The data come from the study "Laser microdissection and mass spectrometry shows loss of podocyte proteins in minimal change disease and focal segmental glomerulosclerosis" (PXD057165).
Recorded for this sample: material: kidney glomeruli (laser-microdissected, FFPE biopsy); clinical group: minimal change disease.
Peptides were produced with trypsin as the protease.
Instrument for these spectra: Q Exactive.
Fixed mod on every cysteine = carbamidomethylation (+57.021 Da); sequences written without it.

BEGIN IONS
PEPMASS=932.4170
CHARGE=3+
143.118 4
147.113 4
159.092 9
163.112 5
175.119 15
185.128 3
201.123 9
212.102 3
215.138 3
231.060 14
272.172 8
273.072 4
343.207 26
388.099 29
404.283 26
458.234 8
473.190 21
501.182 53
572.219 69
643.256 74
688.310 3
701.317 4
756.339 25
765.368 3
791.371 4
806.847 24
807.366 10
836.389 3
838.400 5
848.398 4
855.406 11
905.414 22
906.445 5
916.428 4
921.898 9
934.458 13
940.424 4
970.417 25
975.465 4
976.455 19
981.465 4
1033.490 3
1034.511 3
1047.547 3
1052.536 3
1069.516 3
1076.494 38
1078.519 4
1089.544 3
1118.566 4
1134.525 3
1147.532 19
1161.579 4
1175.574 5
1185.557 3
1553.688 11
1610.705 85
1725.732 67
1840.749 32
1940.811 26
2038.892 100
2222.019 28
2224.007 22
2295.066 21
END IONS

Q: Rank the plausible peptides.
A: [Acetyl]-DDDIAALVVDNGSGM[Oxidation]CKAGFAGDDAPR
P(correct): 0.99

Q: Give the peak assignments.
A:
y1 175.119
y2 272.172
y3 343.207
y4 458.234
y7 701.317
y8 848.398
y9 905.414
y10 976.455
y16 2+ 806.847
y19 1940.811
y22 2224.007
y23 2295.066
b2 273.072
b3 388.099
b4 501.182
b5 572.219
b6 643.256
b7 756.339
b8 855.406
b10 1069.516
a4 473.190
internal IA 185.128
internal DD 231.060